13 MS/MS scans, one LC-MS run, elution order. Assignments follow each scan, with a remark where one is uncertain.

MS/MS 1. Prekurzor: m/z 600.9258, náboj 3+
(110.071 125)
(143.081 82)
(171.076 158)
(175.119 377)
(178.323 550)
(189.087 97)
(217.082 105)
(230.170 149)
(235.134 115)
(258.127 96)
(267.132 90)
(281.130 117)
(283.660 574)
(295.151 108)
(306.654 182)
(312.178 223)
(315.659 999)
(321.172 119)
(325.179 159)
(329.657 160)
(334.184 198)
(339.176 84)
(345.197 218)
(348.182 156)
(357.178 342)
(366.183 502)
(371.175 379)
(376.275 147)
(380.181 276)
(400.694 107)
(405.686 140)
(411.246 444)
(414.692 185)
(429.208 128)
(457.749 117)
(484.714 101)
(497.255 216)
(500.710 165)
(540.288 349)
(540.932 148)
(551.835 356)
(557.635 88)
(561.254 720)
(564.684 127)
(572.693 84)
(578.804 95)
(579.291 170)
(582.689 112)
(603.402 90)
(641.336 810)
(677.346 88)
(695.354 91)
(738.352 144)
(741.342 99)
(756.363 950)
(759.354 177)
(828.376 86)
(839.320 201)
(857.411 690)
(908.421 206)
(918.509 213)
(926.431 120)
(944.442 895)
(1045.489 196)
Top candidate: [TMT6plex]-DM[Oxidation]S[Phospho]PTSTDTEVHR
Confidence in the match: 0.99
Also possible: none
Marked peaks:
ion	m/z
y(6)	756.36
y(8)	944.44
y(5)	641.34
b(3)-H3PO4	561.25
y(7)	857.41
y(3)	411.25
y(1)	175.12
y(4)	540.29
y(2)	312.18
b(1)	345.20
b(5)-H2O	839.32
y(9)	1045.49
b(5)-H3PO4	759.35
int TS-H2O	171.08
tag ion	230.17
y(6)-H2O	738.35
y(7)^2	429.21
immonium H	110.07
y(8)-H2O	926.43
y(5)^2	321.17
y(2)-NH3	295.15
int TD	217.08
int TS	189.09

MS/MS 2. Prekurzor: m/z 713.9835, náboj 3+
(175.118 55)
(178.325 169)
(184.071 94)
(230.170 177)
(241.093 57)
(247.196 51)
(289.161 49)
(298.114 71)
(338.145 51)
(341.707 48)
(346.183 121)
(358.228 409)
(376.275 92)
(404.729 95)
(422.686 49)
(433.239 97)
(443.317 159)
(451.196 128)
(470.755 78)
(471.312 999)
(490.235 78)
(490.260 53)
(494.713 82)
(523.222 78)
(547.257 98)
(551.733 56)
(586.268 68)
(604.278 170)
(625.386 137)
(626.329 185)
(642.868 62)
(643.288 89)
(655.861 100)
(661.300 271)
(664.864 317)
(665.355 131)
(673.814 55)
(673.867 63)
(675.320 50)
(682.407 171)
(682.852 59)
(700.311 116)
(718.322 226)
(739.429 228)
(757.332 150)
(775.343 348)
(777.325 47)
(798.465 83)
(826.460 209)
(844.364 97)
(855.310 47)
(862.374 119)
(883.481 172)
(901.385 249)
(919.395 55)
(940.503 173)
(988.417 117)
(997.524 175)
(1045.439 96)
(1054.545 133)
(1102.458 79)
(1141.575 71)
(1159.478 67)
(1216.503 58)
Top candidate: [TMT6plex]-QIPGGGSGGGGSGS[Phospho]GGGGGGSGGGR
Confidence in the match: 0.80
Also possible: [TMT6plex]-QIPGGGSGGGGS[Phospho]GSGGGGGGSGGGR (0.15)
Positional isomers that this scan does not fully resolve.
Marked peaks (first sequence):
ion	m/z
b(2)	471.31
b(1)	358.23
y(11)	775.34
y(9)	661.30
y(13)-H3PO4	901.39
b(6)	739.43
y(10)	718.32
b(7)	826.46
tag ion	230.17
b(10)	997.52
b(9)	940.50
b(8)	883.48
b(5)	682.41
y(8)	604.28
a(2)	443.32
y(11)-H2O	757.33
b(4)	625.39
b(11)	1054.55
y(13)-H3PO4^2	451.20
y(4)	346.18
y(14)-H3PO4	988.42
y(10)-H2O	700.31
y(7)	547.26
y(12)-H3PO4	844.36
y(15)-H3PO4	1045.44
y(9)-H2O	643.29
a(7)	798.47
y(14)-H3PO4^2	494.71
y(16)-H3PO4	1102.46
y(15)-H3PO4^2	523.22
y(6)	490.24
b(12)	1141.58
y(8)-H2O	586.27
y(17)-H3PO4	1159.48
y(18)-H3PO4	1216.50
y(16)-H3PO4^2	551.73
y(1)	175.12
y(12)-H3PO4^2	422.69
y(3)	289.16

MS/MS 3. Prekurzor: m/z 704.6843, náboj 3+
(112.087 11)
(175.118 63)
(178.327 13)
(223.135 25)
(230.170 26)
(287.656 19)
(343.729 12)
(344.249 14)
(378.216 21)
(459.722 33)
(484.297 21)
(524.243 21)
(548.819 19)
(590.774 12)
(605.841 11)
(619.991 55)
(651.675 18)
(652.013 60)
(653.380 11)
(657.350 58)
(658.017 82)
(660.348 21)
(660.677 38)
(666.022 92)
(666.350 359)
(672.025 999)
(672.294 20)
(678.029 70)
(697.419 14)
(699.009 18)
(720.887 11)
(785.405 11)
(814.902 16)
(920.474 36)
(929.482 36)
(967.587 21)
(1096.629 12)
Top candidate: [TMT6plex]-RLQSIGT[Phospho]ENTEENRR
Confidence in the match: 0.85
Also possible: [TMT6plex]-RLQS[Phospho]IGTENTEENRR (0.15)
Positional isomers that this scan does not fully resolve.
Marked peaks (first sequence):
ion	m/z
parent-H3PO4^3	672.03
y(1)	175.12
b(14)-H3PO4^2	920.47
y(7)^2	459.72
tag ion	230.17
y(3)^2	223.14
b(7)-H3PO4^2	484.30
b(7)-H3PO4	967.59
y(8)^2	524.24
y(4)^2	287.66
b(8)-H3PO4^2	548.82
parent-NH3^3	699.01
y(14)-H3PO4^2	814.90
b(4)-NH3	697.42
b(8)-H3PO4	1096.63
b(11)-H3PO4^2	720.89
immonium R-NH3	112.09
b(12)-H3PO4^2	785.41
b(9)-H3PO4^2	605.84

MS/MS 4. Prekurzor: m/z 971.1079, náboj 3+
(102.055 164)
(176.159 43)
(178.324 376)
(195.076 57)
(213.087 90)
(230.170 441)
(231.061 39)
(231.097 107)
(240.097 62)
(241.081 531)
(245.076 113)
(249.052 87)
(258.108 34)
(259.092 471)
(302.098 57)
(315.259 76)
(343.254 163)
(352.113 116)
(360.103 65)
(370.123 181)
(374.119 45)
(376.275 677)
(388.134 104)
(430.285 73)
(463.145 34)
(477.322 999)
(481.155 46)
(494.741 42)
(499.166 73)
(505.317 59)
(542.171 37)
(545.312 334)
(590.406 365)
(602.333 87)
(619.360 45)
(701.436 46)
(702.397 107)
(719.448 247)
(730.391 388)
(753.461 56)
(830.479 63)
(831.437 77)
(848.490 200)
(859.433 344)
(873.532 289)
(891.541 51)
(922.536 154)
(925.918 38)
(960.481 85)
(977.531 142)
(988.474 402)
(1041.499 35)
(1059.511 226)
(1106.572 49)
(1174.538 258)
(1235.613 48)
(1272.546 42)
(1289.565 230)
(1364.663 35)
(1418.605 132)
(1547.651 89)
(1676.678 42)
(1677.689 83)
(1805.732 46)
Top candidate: [TMT6plex]-ISDGQEEADDEEEEEEEEITK[TMT6plex]
Confidence in the match: 0.99
Also possible: none
Marked peaks:
ion	m/z
y(2)	477.32
y(1)	376.28
int EE-H2O	241.08
int EE	259.09
tag ion	230.17
b(7)	988.47
b(5)	730.39
y(3)	590.41
b(6)	859.43
b(3)	545.31
b(9)	1174.54
y(4)	719.45
b(10)	1289.57
b(8)	1059.51
y(5)	848.49
int EEE-H2O	370.12
immonium E	102.06
b(1)	343.25
y(6)	977.53
b(11)	1418.61
int DE	245.08
a(5)	702.40
int EE-CO	231.10
int EEE	388.13
b(12)	1547.65
b(4)	602.33
a(7)	960.48
b(13) iso1	1677.69
a(6)	831.44
a(1)	315.26
b(2)	430.29
int DDE	360.10
y(5)-H2O	830.48
int QE-H2O	240.10
int ADD	302.10
y(7)	1106.57
y(8)	1235.61
y(4)-H2O	701.44
b(14)	1805.73
int DEE	374.12
b(13)	1676.68
b(10)-NH3	1272.55
int DD	231.06
y(9)	1364.66
b(8)-H2O	1041.50
int QE	258.11

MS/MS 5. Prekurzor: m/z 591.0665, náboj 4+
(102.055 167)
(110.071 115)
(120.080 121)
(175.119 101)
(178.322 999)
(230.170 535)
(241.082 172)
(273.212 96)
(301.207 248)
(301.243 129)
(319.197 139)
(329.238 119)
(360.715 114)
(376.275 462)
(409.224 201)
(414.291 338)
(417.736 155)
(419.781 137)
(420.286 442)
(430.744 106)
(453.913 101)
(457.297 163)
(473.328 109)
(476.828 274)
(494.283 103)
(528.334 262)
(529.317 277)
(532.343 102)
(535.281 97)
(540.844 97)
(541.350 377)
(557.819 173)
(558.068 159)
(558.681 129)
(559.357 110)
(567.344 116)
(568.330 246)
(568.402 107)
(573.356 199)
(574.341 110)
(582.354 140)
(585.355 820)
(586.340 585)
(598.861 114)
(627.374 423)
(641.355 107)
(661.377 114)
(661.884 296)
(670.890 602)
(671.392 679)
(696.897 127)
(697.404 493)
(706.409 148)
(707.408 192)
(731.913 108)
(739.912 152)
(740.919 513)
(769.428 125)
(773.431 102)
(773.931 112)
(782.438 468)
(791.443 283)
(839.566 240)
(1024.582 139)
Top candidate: [TMT6plex]-AINGPTS[Phospho]ASGDEIPK[TMT6plex]LPR
Confidence in the match: 0.45
Also possible: [TMT6plex]-AINGPTSAS[Phospho]GDEIPK[TMT6plex]LPR (0.40); none of these (0.15)
Positional isomers that this scan does not fully resolve.
Marked peaks (first sequence):
ion	m/z
b(4)	585.36
y(10)^2 iso1	671.39
y(10)^2	670.89
tag ion	230.17
y(12)-H3PO4^2	740.92
y(11)-H2O^2	697.40
y(5)^2	420.29
y(9)^2	627.37
y(7)^2	541.35
b(2)	414.29
y(10)-H2O^2	661.88
y(13)-H3PO4^2	791.44
y(6)^2	476.83
b(3)	528.33
b(1)	301.21
b(4)-NH3	568.33
y(5)	839.57
immonium E	102.06
y(11)^2	706.41
b(4)-H2O	567.34
y(8)^2	598.86
int IPK[TMT6plex]	568.40
y(7)-H2O^2	532.34
y(1)	175.12
a(1)	273.21

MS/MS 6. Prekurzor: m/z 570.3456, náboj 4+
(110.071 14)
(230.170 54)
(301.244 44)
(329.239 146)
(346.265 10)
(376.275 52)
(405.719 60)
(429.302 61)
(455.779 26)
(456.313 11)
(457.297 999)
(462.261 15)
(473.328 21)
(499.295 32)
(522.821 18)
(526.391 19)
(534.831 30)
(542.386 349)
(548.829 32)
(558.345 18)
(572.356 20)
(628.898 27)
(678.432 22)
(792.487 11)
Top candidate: [TMT6plex]-SQIHDIVLVGGSTRIPK[TMT6plex]
Confidence in the match: 0.90
Also possible: none
Marked peaks:
ion	m/z
b(5)^2	405.72
tag ion	230.17
y(1)	376.28
y(10)^2	628.90
y(11)^2	678.43
y(2)	473.33
y(9)^2	572.36
y(8)^2	522.82
b(3)	558.35
b(6)^2	462.26
immonium H	110.07
y(13)^2	792.49

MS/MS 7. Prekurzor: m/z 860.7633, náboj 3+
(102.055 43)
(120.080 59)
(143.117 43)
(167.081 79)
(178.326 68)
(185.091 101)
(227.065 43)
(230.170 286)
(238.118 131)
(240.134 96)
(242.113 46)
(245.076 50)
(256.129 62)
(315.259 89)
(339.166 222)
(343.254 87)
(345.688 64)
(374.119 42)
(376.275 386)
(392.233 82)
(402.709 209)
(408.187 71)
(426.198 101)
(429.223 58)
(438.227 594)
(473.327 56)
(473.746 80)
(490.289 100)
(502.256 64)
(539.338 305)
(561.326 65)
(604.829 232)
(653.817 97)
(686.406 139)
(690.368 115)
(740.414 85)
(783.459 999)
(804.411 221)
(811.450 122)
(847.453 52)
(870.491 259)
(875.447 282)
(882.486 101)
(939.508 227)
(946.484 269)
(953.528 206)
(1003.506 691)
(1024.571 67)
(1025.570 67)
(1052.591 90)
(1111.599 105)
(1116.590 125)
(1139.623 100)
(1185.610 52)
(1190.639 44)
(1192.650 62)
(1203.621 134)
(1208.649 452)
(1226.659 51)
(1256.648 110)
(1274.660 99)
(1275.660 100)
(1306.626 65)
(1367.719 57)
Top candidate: [TMT6plex]-IM[Oxidation]AENAAGISAPSAT[Phospho]SPFYK[TMT6plex]
Confidence in the match: 0.70
Also possible: [TMT6plex]-IM[Oxidation]AENAAGISAPSATS[Phospho]PFYK[TMT6plex] (0.20); [TMT6plex]-IM[Oxidation]AENAAGISAPS[Phospho]ATSPFYK[TMT6plex] (0.05)
Positional isomers that this scan does not fully resolve.
Marked peaks (first sequence):
ion	m/z
y(4)	783.46
b(8)	1003.51
y(9)-H3PO4	1208.65
y(1)	376.28
y(2)	539.34
tag ion	230.17
b(6)	875.45
b(7)	946.48
y(5)	870.49
y(9)-H3PO4^2	604.83
b(8)-CH4SO	939.51
b(5)	804.41
y(6)-H3PO4	953.53
y(3)	686.41
b(10)	1203.62
int SAP-H2O	238.12
b(9)	1116.59
b(6)-CH4SO	811.45
b(4)	690.37
b(11)-H2O	1256.65
y(8)-H3PO4	1111.60
b(7)-CH4SO	882.49
int PS	185.09
b(2)	490.29
b(10)-CH4SO	1139.62
b(11) iso1	1275.66
b(11)	1274.66
y(9)^2	653.82
b(9)-CH4SO	1052.59
a(1)	315.26
b(1)	343.25
b(5)-CH4SO	740.41
y(4)^2	392.23
int PS-H2O	167.08
y(7)-H3PO4 iso1	1025.57
y(7)-H3PO4	1024.57
b(3)	561.33
y(9)	1306.63
int SAP	256.13
immonium F	120.08
b(10)-H2O	1185.61
a(6)	847.45
immonium E	102.06

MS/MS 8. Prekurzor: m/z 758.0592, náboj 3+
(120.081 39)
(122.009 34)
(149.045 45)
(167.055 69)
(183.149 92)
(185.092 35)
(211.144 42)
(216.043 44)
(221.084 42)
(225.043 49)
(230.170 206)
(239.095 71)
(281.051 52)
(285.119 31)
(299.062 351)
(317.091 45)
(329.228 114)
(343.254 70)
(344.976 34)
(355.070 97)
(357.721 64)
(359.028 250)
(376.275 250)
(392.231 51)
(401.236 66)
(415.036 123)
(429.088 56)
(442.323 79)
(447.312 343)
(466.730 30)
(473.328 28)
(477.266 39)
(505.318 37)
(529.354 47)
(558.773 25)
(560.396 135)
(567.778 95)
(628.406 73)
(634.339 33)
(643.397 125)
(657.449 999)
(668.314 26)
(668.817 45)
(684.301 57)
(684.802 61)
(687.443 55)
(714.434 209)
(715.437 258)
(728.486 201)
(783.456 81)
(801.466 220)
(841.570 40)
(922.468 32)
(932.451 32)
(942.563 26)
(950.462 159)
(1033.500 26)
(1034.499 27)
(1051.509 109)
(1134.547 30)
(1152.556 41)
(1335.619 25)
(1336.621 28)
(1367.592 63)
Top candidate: [TMT6plex]-IVSNASC[Methylthio]TTNC[Methylthio]LSPLAK[TMT6plex]
Confidence in the match: 0.99
Also possible: none
Marked peaks:
ion	m/z
y(4)	657.45
y(2)	447.31
y(1)	376.28
b(6)	801.47
b(5)	714.43
tag ion	230.17
b(7)	950.46
y(3)	560.40
b(4)	643.40
y(4)^2	329.23
b(8)	1051.51
int PL-CO	183.15
b(6)-H2O	783.46
b(2)	442.32
b(1)	343.25
b(3)	529.35
int PL	211.14
b(9)	1152.56
int SP	185.09
b(7)-H2O	932.45
a(7)	922.47
b(9)-H2O	1134.55
b(8)-H2O iso1	1034.50
b(8)-H2O	1033.50

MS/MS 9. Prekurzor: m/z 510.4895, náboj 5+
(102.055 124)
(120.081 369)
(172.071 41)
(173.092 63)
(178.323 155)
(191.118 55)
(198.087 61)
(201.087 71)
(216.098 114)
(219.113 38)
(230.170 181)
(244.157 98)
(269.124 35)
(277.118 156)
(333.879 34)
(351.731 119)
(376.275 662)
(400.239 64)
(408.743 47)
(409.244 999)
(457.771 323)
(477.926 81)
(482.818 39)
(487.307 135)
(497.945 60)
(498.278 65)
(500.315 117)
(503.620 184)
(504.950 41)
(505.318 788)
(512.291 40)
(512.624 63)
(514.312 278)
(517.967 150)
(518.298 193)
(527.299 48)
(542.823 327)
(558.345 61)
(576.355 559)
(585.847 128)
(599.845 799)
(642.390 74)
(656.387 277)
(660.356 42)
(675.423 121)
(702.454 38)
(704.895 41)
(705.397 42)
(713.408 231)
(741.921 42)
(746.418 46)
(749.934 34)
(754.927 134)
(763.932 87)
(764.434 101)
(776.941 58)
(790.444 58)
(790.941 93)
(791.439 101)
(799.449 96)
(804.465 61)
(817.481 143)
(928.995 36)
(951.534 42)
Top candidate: [TMT6plex]-K[TMT6plex]DDPIGNLNTAFEVAEK[TMT6plex]
Confidence in the match: 0.99
Also possible: none
Marked peaks:
ion	m/z
b(3)^2	409.24
b(7)^2	599.85
y(2)	505.32
y(1)	376.28
y(3)	576.36
immonium F	120.08
b(6)^2	542.82
b(4)^2	457.77
b(5)^2	514.31
b(8)^2	656.39
b(9)^2	713.41
tag ion	230.17
int FE	277.12
b(3)	817.48
y(2)-H2O	487.31
b(10)-H2O^2	754.93
immonium E	102.06
y(4)	675.42
b(2)^2	351.73
int NT	216.10
b(10)^2 iso1	764.43
b(11)-NH3^2 iso1	791.44
y(2)-H2O^2	244.16
b(11)^2	799.45
b(11)-NH3^2	790.94
b(10)^2	763.93
int AE	201.09
b(3)-H2O^2	400.24
int TA	173.09
y(3)-H2O	558.35
y(5)	804.47
int NT-H2O	198.09
b(11)-H2O^2	790.44
int AF-CO	191.12
y(6)	951.53
b(9)-NH3^2 iso1	705.40
int GN	172.07
b(9)-NH3^2	704.90
int AF	219.11
b(2)	702.45
b(13)-NH3^2	929.00

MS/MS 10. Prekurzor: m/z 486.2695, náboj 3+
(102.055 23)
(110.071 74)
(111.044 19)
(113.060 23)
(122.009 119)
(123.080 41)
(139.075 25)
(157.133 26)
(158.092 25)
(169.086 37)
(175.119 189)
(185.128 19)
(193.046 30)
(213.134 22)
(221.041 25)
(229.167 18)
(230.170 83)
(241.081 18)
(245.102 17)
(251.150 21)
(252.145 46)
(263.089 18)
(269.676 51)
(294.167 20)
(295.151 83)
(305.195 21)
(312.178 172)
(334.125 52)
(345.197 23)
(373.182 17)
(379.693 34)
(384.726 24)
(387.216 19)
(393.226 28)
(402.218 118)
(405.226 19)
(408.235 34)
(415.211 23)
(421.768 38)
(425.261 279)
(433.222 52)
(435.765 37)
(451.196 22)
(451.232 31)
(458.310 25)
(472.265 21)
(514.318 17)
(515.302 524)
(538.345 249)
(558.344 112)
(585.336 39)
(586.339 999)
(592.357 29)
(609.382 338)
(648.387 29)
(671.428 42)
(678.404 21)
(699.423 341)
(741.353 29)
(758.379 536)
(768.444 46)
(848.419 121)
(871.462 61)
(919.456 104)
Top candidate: [TMT6plex]-DGLALC[Methylthio]ALIHR
Confidence in the match: 0.99
Also possible: none
Marked peaks:
ion	m/z
b(4)	586.34
y(6)	758.38
b(3)	515.30
b(5)	699.42
y(5)	609.38
y(3)	425.26
y(4)	538.35
y(1)	175.12
y(2)	312.18
b(6)	848.42
b(2)	402.22
a(4)	558.34
b(7)	919.46
y(2)-NH3	295.15
tag ion	230.17
immonium H	110.07
y(7)	871.46
int ALC[Methylthio]	334.13
y(4)^2	269.68
a(5)	671.43
y(3)-NH3	408.24
y(6)^2	379.69
int C[Methylthio]A-CO	193.05
y(5)-NH3	592.36
y(6)-NH3	741.35
int LA-CO	157.13
y(1)-NH3	158.09
int C[Methylthio]A	221.04
b(1)	345.20
y(3)^2	213.13
int IH	251.15
y(5)^2	305.20
y(2)-H2O	294.17
int LA	185.13
int LC[Methylthio]	263.09

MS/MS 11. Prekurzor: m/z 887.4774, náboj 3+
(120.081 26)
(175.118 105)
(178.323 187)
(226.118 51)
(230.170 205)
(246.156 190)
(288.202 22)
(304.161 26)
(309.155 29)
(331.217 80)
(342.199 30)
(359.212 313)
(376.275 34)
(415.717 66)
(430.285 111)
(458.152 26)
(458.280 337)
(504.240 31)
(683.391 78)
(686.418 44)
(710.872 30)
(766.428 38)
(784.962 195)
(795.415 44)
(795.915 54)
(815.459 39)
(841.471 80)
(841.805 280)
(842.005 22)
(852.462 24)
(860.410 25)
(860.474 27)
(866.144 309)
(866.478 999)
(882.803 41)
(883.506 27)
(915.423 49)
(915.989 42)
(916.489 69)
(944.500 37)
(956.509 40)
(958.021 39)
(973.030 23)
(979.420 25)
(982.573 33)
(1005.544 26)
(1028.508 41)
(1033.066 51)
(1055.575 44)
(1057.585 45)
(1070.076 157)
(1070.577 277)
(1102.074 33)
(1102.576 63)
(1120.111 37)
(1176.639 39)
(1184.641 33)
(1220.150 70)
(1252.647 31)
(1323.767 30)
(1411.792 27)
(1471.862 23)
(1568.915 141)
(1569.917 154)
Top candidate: [TMT6plex]-EVPQM[Oxidation]C[Methylthio]IPGK[TMT6plex]IEEVVLEAR
Confidence in the match: 0.99
Also possible: none
Marked peaks:
ion	m/z
b(2)	458.28
b(1)	359.21
parent-CH4SO^3	866.14
y(17)-CH4SO^2 iso1	1070.58
tag ion	230.17
y(12)^2	784.96
y(2)	246.16
y(17)-CH4SO^2	1070.08
y(12) iso1	1569.92
y(12)	1568.92
a(2)	430.29
y(1)	175.12
a(1)	331.22
b(4)	683.39
y(17)^2 iso1	1102.58
b(6)-CH4SO	915.42
y(9)	1057.59
y(6)	686.42
b(7)-CH4SO	1028.51
y(7)	815.46
b(5)-CH4SO	766.43
y(8)	944.50
y(17)^2	1102.07
int VLE	342.20
int PGK[TMT6plex]IEE	883.51
b(6)	979.42
y(11)	1471.86

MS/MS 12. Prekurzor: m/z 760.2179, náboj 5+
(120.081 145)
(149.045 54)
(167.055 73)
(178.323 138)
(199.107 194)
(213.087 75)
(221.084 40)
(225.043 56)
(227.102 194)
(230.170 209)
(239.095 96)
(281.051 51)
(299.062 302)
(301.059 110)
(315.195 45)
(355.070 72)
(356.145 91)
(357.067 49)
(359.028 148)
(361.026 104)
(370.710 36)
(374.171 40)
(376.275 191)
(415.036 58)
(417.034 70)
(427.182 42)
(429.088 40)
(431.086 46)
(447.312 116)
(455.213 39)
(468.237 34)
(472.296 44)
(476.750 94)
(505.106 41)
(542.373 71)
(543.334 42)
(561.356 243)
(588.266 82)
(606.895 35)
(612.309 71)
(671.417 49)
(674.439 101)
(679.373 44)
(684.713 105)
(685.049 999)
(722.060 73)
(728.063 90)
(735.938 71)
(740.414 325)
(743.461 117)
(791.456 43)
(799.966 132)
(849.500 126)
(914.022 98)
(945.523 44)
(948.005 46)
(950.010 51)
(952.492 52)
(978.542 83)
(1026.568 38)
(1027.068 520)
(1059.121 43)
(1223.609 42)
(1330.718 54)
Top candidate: [TMT6plex]-ELAS[Phospho]QPDVDGFLVGGASLK[TMT6plex]PEFVDIINAK[TMT6plex]
Confidence in the match: 0.90
Also possible: none
Marked peaks:
ion	m/z
b(5)-H3PO4	740.41
y(3)	561.36
tag ion	230.17
y(1)	376.28
immonium F	120.08
y(2)	447.31
y(4)	674.44
b(7)-H3PO4	952.49
parent^4	950.01
b(2)	472.30
y(16)^2	1059.12
b(3)	543.33
b(10)-H3PO4	1223.61

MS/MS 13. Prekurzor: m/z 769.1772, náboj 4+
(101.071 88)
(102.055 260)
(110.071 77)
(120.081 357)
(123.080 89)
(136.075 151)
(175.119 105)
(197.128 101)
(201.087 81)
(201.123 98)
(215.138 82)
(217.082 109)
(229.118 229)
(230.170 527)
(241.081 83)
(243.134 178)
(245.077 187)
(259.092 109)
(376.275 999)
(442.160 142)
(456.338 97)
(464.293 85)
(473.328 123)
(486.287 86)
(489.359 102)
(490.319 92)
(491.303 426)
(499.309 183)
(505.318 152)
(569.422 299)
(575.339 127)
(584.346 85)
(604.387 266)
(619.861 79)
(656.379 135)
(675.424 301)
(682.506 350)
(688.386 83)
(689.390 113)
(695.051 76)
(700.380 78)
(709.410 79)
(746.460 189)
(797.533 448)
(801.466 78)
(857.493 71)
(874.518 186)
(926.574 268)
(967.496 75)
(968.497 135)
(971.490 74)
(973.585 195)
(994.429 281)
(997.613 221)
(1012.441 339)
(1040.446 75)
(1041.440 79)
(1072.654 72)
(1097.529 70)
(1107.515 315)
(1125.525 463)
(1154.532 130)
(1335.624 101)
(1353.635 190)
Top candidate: [TMT6plex]-ILLLDEATSALDTESEAVVQAALDK[TMT6plex]
Confidence in the match: 0.99
Also possible: none
Marked peaks:
ion	m/z
y(1)	376.28
tag ion	230.17
b(5)	797.53
y(2)	491.30
b(4)	682.51
y(4)	675.42
b(3)	569.42
b(6)	926.57
y(3)	604.39
immonium E	102.06
b(7)	997.61
y(7)	973.59
y(5)	746.46
y(6)	874.52
b(2)	456.34
immonium Q	101.07
y(8)	1072.65
y(6)-NH3	857.49

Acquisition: Biological source: Mus musculus. Experimental condition: strain: C57BL/6J; material: quadriceps muscle; extract: TiO2 phosphopeptide enrichment (acetyl-lysine flow-through); sex: female; mixed groups: young, aged, aged + Corylin, pooled reference. Proteolytic enzyme: trypsin. The instrument used was Orbitrap Fusion Lumos.